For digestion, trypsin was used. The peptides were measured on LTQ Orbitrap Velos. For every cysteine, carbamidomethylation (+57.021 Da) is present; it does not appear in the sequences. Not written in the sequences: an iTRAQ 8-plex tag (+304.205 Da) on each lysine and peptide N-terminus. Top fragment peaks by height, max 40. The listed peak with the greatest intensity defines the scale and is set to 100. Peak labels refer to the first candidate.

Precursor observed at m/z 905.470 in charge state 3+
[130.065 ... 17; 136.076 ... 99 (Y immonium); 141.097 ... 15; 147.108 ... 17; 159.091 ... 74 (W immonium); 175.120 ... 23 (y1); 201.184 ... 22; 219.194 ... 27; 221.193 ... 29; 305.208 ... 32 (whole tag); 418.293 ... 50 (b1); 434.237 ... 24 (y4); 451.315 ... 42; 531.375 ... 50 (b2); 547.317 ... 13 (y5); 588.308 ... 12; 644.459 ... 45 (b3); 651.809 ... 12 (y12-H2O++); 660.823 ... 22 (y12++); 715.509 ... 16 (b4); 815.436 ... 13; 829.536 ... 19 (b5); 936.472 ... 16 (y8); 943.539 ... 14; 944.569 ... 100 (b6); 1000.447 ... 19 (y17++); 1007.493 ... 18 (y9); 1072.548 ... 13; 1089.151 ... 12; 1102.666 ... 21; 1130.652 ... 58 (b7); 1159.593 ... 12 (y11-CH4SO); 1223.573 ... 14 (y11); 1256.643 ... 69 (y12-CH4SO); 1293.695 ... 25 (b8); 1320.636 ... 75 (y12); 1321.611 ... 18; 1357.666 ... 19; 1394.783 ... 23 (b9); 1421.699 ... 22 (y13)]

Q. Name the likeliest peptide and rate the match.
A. ILLANDWYTPSEAEM[+15.9949]LLSATR
Chance of being right: 99%

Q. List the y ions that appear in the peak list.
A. y1, y4, y5, y8, y9, y11, y12, y13 and y17.

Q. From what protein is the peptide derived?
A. Uncharacterized protein (PHATRDRAFT_44320, B7FTP6), residues 268 to 288.

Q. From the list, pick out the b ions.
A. b1, b2, b3, b4, b5, b6, b7, b8 and b9.

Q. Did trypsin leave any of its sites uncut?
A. No missed cleavages.